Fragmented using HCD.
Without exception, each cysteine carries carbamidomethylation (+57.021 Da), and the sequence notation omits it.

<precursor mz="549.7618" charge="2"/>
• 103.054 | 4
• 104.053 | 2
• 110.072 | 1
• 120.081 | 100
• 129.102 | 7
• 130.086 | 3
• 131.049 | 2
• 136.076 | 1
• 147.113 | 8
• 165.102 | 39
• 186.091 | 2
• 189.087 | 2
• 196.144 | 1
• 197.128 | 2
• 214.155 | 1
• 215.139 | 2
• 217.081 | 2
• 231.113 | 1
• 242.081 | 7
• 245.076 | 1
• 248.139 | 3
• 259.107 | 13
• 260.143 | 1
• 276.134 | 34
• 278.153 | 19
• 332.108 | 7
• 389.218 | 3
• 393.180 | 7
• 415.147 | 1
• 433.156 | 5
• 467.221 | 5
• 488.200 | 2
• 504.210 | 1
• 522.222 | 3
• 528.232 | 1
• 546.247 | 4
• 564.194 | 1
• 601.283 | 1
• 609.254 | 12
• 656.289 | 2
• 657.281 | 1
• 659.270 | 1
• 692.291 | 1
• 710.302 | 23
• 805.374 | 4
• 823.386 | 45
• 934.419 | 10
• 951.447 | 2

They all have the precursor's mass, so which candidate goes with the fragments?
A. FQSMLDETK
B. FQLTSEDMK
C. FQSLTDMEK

The answer is B, FQLTSEDMK. Ion types: b and y; matched: 4 for A, 10 for B and 5 for C.

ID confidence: 99%
Identified fragments: 120.08 imm. F, 823.39 y7+, 276.13 b2+, 710.30 y6+, 278.15 y2+, 259.11 b2-NH3+, 609.25 y5+, 934.42 y8-NH3+, 147.11 y1+, 393.18 y3+, 332.11 int. SED, 129.10 y1-H2O+, 467.22 y8-H2O++, 433.16 int. TSED, 805.37 y7-H2O+, 130.09 y1-NH3+, 522.22 y4+, 248.14 a2+, 389.22 b3+, 197.13 int. LT-H2O, 215.14 int. LT, 951.45 y8+, 189.09 int. TS, 217.08 int. SE, 104.05 imm. M, 260.14 y2-H2O+, 692.29 y6-H2O+, 504.21 y4-H2O+, 245.08 int. ED